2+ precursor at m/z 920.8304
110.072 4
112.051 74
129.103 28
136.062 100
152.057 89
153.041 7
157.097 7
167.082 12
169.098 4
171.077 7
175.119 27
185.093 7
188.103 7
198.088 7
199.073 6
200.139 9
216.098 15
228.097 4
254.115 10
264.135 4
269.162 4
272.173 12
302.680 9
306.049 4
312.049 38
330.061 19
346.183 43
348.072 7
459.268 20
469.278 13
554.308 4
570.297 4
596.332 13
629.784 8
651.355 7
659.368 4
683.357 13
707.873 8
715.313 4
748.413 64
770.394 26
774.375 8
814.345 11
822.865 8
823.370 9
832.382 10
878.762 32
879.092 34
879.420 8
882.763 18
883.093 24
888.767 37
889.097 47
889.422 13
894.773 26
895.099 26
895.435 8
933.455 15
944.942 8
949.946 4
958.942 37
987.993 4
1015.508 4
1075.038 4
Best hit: NTGDS(ph)GS(ph)EYSSHIGNR (confidence 90%); alternatively NT(ph)GDS(ph)GSEYSSHIGNR (confidence 5%)
The fragments leave the site open.
Molecular formula: C66H103N23O35P2 | Precursor error: +0.0 ppm | Share of listed intensity explained: 17% | Measured neutral mass: 1839.646 Da
Peak identities, taking the likeliest candidate:
110.072 4 imm H
112.051 74 ?
129.103 28 ?
136.062 100 ?
152.057 89 ?
153.041 7 ?
157.097 7 ?
167.082 12 ?
169.098 4 ?
171.077 7 ?
175.119 27 y1
185.093 7 ?
188.103 7 a2
198.088 7 b2-18
199.073 6 b2-17
200.139 9 ?
216.098 15 b2
228.097 4 ?
254.115 10 ?
264.135 4 ?
269.162 4 ?
272.173 12 ?
302.680 9 ?
306.049 4 ?
312.049 38 ?
330.061 19 ?
346.183 43 y3
348.072 7 ?
459.268 20 y4
469.278 13 ?
554.308 4 ?
570.297 4 ?
596.332 13 y5
629.784 8 ?
651.355 7 ?
659.368 4 ?
683.357 13 y6
707.873 8 ?
715.313 4 ?
748.413 64 ?
770.394 26 y7
774.375 8 ?
814.345 11 ?
822.865 8 ?
823.370 9 ?
832.382 10 ?
878.762 32 ?
879.092 34 ?
879.420 8 ?
882.763 18 ?
883.093 24 ?
888.767 37 ?
889.097 47 ?
889.422 13 ?
894.773 26 ?
895.099 26 ?
895.435 8 ?
933.455 15 y8
944.942 8 ?
949.946 4 ?
958.942 37 ?
987.993 4 ?
1015.508 4 ?
1075.038 4 ?

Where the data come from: organism=Neurospora crassa. Sample details: strain: FGSC 2489; genotype: wild type; medium: Vogel's salts, pre-grown on 2% sucrose; treatment: D-galacturonic acid + L-rhamnose; dose: 1 mM each; time: 2 minute; extract: IMAC phosphopeptide enrichment. The peptides result from digestion with trypsin. Instrument | Q Exactive.